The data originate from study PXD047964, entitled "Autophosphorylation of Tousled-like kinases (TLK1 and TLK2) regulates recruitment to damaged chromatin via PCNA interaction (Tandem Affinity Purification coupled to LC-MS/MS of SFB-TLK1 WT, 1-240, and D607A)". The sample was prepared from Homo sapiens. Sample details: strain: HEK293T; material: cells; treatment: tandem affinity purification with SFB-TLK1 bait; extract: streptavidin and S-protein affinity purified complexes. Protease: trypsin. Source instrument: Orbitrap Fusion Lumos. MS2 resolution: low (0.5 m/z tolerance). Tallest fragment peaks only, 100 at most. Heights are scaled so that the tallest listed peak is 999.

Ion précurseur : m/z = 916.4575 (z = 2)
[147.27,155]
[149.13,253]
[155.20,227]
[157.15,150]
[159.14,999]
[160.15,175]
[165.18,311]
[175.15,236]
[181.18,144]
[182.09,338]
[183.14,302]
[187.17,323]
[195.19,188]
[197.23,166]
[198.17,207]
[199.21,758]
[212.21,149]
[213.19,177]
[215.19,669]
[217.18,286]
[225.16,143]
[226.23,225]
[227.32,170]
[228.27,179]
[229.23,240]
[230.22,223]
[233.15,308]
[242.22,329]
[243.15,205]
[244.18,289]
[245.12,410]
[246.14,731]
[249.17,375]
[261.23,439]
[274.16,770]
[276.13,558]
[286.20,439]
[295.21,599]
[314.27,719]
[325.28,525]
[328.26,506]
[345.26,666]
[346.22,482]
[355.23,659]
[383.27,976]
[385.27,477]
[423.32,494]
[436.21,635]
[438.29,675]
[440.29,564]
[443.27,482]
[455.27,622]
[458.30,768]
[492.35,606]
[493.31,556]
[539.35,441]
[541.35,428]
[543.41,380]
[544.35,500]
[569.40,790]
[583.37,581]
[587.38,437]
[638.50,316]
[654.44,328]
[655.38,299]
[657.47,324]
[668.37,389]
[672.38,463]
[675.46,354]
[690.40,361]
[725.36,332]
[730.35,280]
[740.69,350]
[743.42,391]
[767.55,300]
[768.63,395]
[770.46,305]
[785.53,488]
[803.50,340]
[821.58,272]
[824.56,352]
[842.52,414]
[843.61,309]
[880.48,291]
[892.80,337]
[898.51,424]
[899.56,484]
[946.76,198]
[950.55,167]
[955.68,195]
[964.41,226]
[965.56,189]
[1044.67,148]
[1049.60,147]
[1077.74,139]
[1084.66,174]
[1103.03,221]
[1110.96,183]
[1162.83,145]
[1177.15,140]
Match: VDVWSVGVIFFQC(+57.02)LY - very strong
Chemical formula: C89H126N18O22S
Calculated monoisotopic mass: 1830.9015 Da
Precursor error: -0.6 ppm
Bonds covered: 11 of 14
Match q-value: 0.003
Neutral mass: 1830.900 Da
Termini: one end was not made by the enzyme
Annotation: 159.14 (imm. W) | 314.27 (b3) | 215.19 (b2) | 455.27 (y3) | 295.21 (y2) | 583.37 (y4) | 286.20 (a3) | 587.38 (b5) | 842.52 (b8) | 743.42 (b7) | 668.37 (b6-18) | 182.09 (y1) | 187.17 (a2) | 730.35 (y5) | 198.17 (b2-17) | 955.68 (b9) | 1084.66 (b10-18) | 197.23 (b2-18)